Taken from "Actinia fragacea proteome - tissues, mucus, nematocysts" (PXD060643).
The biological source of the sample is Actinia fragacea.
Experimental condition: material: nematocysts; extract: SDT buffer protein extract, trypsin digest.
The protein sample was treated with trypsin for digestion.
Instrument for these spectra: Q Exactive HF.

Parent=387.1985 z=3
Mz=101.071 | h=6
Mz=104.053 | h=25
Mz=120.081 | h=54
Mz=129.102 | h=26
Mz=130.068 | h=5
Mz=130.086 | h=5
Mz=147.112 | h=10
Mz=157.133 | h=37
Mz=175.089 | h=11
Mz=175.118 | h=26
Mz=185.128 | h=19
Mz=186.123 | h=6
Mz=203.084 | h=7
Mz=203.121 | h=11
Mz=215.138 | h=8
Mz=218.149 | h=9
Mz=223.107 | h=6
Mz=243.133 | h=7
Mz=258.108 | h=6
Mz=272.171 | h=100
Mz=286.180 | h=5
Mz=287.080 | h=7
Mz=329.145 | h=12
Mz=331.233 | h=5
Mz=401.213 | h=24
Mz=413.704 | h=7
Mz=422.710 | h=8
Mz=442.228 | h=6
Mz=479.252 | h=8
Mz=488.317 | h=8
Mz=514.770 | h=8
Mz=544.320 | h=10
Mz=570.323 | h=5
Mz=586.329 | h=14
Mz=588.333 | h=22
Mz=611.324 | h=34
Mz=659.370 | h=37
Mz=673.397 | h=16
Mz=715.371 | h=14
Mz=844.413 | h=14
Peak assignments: [(175.12, "y1 +R"), (401.21, "y3 +PE"), (586.33, "y5 +GK"), (715.37, "y6 +E"), (844.41, "y7 +E"), (422.71, "y7^2"), (479.25, "y8^2 +L"), (514.77, "y9^2 +A"), (203.08, "b2 +MA"), (413.70, "y7-H2O^2"), (175.09, "a2"), (104.05, "immonium M")]
Putative peptide: MALEEGKPER [99%]
Elemental formula: C48H82N14O17S | Precursor error: +2.9 ppm | Intensity explained: 25% | Bonds covered: 7 of 9 | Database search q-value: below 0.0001 | Protein match: Uncharacterized protein LOC116295397 (LOC116295397, A0A6P8HUT3) | Position in protein: 202-211 | Order not shown by the fragments: G6-K7, P8-E9